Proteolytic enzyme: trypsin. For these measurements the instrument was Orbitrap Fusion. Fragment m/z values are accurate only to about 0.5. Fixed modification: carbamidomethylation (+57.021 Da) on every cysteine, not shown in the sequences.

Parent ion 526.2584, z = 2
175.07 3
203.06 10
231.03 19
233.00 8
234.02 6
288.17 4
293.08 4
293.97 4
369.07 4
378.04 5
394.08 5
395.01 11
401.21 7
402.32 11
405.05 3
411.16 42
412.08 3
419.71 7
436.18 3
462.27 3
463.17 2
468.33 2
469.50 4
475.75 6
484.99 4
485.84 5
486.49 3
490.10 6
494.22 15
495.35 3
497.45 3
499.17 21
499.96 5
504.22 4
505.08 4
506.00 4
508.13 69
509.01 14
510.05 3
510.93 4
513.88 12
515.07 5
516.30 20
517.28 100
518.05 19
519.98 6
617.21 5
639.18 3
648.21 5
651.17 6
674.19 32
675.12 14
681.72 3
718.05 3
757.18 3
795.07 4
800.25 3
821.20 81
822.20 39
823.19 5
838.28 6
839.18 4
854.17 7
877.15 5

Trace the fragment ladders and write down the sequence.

The neutral mass is 1050.502 Da for the 2+ precursor at m/z 526.2584.

y ladder (C-terminus first), start = water + proton (19.018):
y1 175.07: +156.05 = R
y2 288.17: +113.10 = L/I
y3 401.21: +113.04 = L/I
y4 516.30: +115.09 = D
y5 617.21: +100.91 = T
y6 674.19: +56.98 = G
y7 821.20: +147.01 = a gap consistent with F, or M(+15.99)
Difference between MH+ and the last y ion: 230.31 = a mass that would fit D + D, or E + T, or M + V

b ladder as read from the N-terminus, with a proton (1.007) as the base:
b2 231.03: +230.02 = a mass that would fit D + D, or E + T, or M + V
b3 378.04: +147.01 = a gap consistent with F, or M(+15.99)
b? 651.17: +273.13 = a mass that would fit C(+57.02) + L/I, or S + W
From the final b ion to the whole peptide (MH+ minus water): 382.33 = a gap, left open

So far the sequence reads (230.02 Da)(147.01 Da)GTDLLR, with masses in place of the unread parts. Any L could be I.

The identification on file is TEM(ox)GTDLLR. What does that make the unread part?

The gap of 230.02 is TE, calculated 230.090.
The gap of 147.01 is M(ox), calculated 147.035.
Total: 1050.502 Da calculated, 1050.502 Da from the precursor.

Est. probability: 99%
Interpreted peaks:
y1: 175.07
a2: 203.06
b2: 231.03
y2: 288.17
b3: 378.04
y3: 401.21
y7-H2O^2: 402.32
y7^2: 411.16
y4-NH3: 499.17
y4: 516.30
parent-H2O^2: 517.28
y5: 617.21
b6: 651.17
y6: 674.19
y6 M+1: 675.12
y7: 821.20
y7 M+1: 822.20